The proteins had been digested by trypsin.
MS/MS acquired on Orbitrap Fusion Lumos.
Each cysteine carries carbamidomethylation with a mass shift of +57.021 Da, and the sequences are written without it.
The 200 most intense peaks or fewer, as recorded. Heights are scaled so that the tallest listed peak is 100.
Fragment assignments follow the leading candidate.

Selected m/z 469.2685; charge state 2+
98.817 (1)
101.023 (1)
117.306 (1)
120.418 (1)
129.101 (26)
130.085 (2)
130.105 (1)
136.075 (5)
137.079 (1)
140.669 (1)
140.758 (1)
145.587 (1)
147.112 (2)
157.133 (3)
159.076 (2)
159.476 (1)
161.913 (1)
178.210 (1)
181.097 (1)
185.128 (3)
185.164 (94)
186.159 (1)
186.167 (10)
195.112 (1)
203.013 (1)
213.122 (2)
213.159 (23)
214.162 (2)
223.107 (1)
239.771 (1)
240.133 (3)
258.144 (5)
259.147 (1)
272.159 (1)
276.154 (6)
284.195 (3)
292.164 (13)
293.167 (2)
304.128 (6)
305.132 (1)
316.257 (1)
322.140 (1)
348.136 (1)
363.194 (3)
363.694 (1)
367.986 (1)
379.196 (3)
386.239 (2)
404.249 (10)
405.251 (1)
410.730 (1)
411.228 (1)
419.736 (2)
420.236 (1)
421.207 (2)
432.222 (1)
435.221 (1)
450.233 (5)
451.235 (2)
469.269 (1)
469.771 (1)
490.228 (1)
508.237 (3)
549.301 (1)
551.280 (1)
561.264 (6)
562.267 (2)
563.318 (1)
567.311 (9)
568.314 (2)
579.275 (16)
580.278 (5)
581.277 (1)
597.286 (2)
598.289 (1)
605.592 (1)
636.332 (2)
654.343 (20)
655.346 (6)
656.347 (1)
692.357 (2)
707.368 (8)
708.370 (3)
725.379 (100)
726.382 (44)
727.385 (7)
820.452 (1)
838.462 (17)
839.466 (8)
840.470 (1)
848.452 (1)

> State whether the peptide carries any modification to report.
None.

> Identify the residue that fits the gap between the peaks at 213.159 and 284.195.
The peaks are 71.036 apart, matching alanine (A) with residue mass 71.037.

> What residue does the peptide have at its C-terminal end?
Lysine (K)

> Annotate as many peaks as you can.
y1 +K (147.112), y2 +E (276.154), y3 +K (404.249), y4 +Y (567.311), y5 +S (654.343), y6 +A (725.379), y6++ (363.194), y7 +I (838.462), y7++ (419.736), b2 +VI (213.159), b3 +A (284.195), y1-H2O (129.101), y1-NH3 (130.085), y2-H2O (258.144), y3-H2O (386.239), y4-H2O (549.301), y5-H2O (636.332), y6-H2O (707.368), y7-H2O (820.452), y7-H2O++ (410.730), a2 (185.164), precursor++ (469.269), internal IA-CO (157.133), internal AS (159.076), internal IA (185.128), internal IAS (272.159), internal YK (292.164), internal ASY-H2O (304.128), internal ASY (322.140), internal SYK (379.196), internal YKE (421.207), internal IASY (435.221), internal ASYK (450.233), internal SYKE (508.237), immonium Y (136.075), y1-H2O 13C (130.105), immonium Y 13C (137.079), a2 13C (186.167), b2 13C (214.162), y2-H2O 13C (259.147), internal YK 13C (293.167), internal ASY-H2O 13C (305.132), y6++ 13C (363.694), y3 13C (405.251), y7-H2O++ 13C (411.228), y7++ 13C (420.236), internal ASYK 13C (451.235), precursor++ 13C (469.771), y4 13C (568.314), y5 13C (655.346), y5 13C2 (656.347), y6-H2O 13C (708.370), y6 13C (726.382), y6 13C2 (727.385), y7 13C (839.466), y7 13C2 (840.470)

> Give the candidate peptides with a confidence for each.
* VIASYKEK - confident, 99%

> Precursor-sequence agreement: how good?
A theoretical m/z of 469.2713 puts the error at -6.0 ppm.

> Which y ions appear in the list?
y1, y2, y3, y4, y5, y6 and y7.